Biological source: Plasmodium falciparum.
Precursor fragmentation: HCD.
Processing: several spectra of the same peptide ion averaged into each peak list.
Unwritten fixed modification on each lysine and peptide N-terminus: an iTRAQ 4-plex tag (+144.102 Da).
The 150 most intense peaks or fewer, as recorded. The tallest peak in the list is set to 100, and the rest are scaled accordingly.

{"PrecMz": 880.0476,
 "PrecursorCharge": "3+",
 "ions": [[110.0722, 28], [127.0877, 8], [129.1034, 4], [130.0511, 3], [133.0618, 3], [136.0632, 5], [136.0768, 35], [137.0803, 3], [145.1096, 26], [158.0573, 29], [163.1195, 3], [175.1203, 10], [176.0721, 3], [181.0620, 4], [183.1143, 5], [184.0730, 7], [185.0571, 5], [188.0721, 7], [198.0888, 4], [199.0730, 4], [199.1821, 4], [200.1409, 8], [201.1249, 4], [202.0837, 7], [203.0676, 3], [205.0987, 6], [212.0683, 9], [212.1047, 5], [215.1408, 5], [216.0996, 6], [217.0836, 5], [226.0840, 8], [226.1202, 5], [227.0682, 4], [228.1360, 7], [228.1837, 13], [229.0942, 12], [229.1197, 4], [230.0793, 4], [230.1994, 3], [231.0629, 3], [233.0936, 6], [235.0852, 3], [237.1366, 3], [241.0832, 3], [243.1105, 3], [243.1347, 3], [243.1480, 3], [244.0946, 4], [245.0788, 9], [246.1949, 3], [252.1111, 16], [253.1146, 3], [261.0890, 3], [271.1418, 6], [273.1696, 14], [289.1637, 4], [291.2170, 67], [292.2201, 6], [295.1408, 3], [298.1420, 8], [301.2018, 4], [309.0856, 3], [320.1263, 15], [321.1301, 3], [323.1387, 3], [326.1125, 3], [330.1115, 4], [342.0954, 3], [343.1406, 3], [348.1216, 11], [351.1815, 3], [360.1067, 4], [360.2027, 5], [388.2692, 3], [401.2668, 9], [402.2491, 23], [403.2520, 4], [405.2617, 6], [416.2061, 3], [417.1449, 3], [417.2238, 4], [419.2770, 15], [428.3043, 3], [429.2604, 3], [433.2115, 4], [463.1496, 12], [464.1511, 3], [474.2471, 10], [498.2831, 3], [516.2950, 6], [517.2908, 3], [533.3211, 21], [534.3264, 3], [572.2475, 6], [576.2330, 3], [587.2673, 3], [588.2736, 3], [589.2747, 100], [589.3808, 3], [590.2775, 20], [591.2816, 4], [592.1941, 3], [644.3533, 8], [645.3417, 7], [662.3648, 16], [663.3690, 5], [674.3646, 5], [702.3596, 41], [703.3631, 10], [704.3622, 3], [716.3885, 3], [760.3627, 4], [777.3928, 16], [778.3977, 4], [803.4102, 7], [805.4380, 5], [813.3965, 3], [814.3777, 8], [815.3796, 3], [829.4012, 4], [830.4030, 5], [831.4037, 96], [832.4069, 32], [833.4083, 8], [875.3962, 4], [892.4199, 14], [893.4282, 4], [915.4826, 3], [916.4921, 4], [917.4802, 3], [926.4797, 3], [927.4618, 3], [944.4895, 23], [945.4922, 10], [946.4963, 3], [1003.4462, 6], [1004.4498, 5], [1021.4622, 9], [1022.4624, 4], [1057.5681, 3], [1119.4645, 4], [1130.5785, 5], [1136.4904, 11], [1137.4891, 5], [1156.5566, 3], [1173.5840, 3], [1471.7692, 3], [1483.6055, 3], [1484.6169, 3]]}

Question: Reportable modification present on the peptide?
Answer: Yes; phosphorylation on S10.

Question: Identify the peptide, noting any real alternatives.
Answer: QSNDIEILDS[Phospho]YDEDDENQK
Probability correct: 0.98

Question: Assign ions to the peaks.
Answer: 589.2747 = b4, 831.4037 = b6, 291.2170 = y1, 702.3596 = b5, 136.0768 = imm(Y), 832.4069 = b6 13C, 145.1096 = tag ion, 944.4895 = b7, 402.2491 = y2-NH3, 533.3211 = y3, 590.2775 = b4 13C, 662.3648 = y4, 777.3928 = y5, 419.2770 = y2, 273.1696 = b1, 892.4199 = y6, 1136.4904 = y8, 703.3631 = b5 13C, 474.2471 = b3, 945.4922 = b7 13C, 401.2668 = y2-H2O, 245.0788 = int. DE, 1021.4622 = y7, 644.3533 = y4-H2O, 226.0840 = int. EN-H2O, 833.4083 = b6 13C2, 814.3777 = b6-NH3, 184.0730 = int. SN-H2O, 202.0837 = int. SN, 645.3417 = y4-NH3, 803.4102 = a6, 292.2201 = y1 13C, 516.2950 = y3-NH3, 572.2475 = b4-NH3, 1003.4462 = y7-H2O, 216.0996 = int. EN-CO, 1137.4891 = y8 13C, 217.0836 = int. DE-CO, 663.3690 = y4 13C, 360.2027 = b2, 215.1408 = int. IE-CO, 674.3646 = a5, 1004.4498 = y7-H2O 13C, 1022.4624 = y7 13C, 893.4282 = y6 13C, 244.0946 = int. EN, 227.0682 = int. DE-H2O, 591.2816 = b4 13C2, 229.1197 = int. DI, 760.3627 = y5-NH3, 875.3962 = y6-NH3, 201.1249 = int. DI-CO, 778.3977 = y5 13C, 230.0793 = int. ND, 360.1067 = int. DED, 916.4921 = a7, 403.2520 = y2-NH3 13C, 1119.4645 = y8-NH3, 243.1347 = int. IE, 534.3264 = y3 13C, 243.1105 = int. NQ, 342.0954 = int. DED-H2O, 517.2908 = y3-NH3 13C, 813.3965 = b6-H2O, 1483.6055 = y11-H3PO4, 203.0676 = int. DD-CO, 926.4797 = b7-H2O, 946.4963 = b7 13C2, 704.3622 = b5 13C2, 137.0803 = imm(Y) 13C, 815.3796 = b6-NH3 13C, 1057.5681 = b8, 231.0629 = int. DD, 1484.6169 = y11-H3PO4 13C, 917.4802 = a7 13C, 927.4618 = b7-NH3

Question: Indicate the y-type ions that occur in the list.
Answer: y1, y2, y3, y4, y5, y6, y7 and y8.